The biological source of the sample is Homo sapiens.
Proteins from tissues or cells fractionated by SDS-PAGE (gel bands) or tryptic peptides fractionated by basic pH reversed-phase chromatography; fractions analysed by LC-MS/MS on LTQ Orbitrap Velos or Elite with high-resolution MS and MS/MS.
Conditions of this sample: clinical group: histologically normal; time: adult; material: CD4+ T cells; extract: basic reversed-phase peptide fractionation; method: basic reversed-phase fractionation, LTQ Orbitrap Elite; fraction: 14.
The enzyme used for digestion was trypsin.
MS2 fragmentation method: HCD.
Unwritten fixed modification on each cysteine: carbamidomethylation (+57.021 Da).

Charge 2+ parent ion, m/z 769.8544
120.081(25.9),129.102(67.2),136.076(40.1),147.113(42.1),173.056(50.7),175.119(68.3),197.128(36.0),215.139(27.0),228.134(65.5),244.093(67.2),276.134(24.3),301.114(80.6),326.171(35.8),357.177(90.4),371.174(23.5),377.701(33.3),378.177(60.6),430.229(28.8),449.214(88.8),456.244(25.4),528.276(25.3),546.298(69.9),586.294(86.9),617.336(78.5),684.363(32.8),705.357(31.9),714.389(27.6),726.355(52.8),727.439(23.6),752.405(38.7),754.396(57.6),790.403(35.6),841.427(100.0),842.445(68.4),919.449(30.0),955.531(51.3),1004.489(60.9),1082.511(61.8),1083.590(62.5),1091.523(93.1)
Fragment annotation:
* 175.119 = y_1 +R
* 546.298 = y_5
* 617.336 = y_6 +A
* 754.396 = y_7 +H
* 377.701 = y_7++
* 841.427 = y_8 +S
* 1004.489 = y_9 +Y
* 1091.523 = y_10 +S
* 173.056 = b_1 +[Carbamyl]-E
* 244.093 = b_2 +A
* 301.114 = b_3 +G
* 276.134 = internal AGF
* 120.081 = Imm-F
* 136.076 = Imm-Y
Putative peptide: [Carbamyl]-EAGFSYSHAGLSNR, 99%
Monoisotopic mass: 1537.6910 Da
Mass error: +2.1 ppm
Matched intensity: 41%
Cleavages seen: 10 of 13
Measured neutral mass: 1537.694 Da